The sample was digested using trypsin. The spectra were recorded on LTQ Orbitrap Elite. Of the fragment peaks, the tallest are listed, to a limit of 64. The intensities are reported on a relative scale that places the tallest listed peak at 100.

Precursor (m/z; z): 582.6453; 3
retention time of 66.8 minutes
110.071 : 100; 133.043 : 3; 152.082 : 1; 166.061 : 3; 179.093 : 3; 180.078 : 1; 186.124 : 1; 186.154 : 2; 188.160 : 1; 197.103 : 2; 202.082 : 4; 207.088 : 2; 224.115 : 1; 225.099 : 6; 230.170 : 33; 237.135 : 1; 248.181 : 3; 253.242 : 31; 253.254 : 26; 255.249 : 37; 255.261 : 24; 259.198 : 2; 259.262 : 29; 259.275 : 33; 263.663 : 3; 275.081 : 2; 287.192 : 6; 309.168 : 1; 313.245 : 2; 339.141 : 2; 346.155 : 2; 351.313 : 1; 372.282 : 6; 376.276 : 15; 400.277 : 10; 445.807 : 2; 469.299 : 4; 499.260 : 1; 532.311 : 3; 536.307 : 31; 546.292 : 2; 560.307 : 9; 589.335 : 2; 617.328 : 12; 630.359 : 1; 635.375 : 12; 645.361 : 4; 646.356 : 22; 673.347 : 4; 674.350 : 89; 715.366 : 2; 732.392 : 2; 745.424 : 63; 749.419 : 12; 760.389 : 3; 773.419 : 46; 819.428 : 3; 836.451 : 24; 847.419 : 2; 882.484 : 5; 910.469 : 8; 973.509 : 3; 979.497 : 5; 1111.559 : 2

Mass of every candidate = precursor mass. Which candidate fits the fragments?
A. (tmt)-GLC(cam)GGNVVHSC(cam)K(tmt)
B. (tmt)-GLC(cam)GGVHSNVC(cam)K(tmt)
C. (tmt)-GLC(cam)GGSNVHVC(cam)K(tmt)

Final answer: B, (tmt)-GLC(cam)GGVHSNVC(cam)K(tmt). Matching the b and y ions to the spectrum gives 8 for A, 14 for B and 9 for C.

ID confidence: firm, 99%
Labelled peaks: 376.276 = y1+, 536.307 = y2+, 635.375 = y3+, 749.419 = y4+, 836.451 = y5+, 973.509 = y6+, 287.192 = b1+, 400.277 = b2+, 560.307 = b3+, 617.328 = b4+, 674.350 = b5+, 773.419 = b6+, 499.260 = b8++, 1111.559 = b9+, 732.392 = y4-NH3+, 819.428 = y5-NH3+, 979.497 = b8-H2O+, 259.198 = a1+, 372.282 = a2+, 532.311 = a3+, 589.335 = a4+, 646.356 = a5+, 745.424 = a6+, 197.103 = HS-CO internal, 202.082 = SN internal, 207.088 = HS-H2O internal, 225.099 = HS internal, 237.135 = VH internal, 275.081 = C(cam)GG internal, 339.141 = HSN internal, 110.071 = imm. H, 133.043 = imm. C(cam), 230.170 = tag ion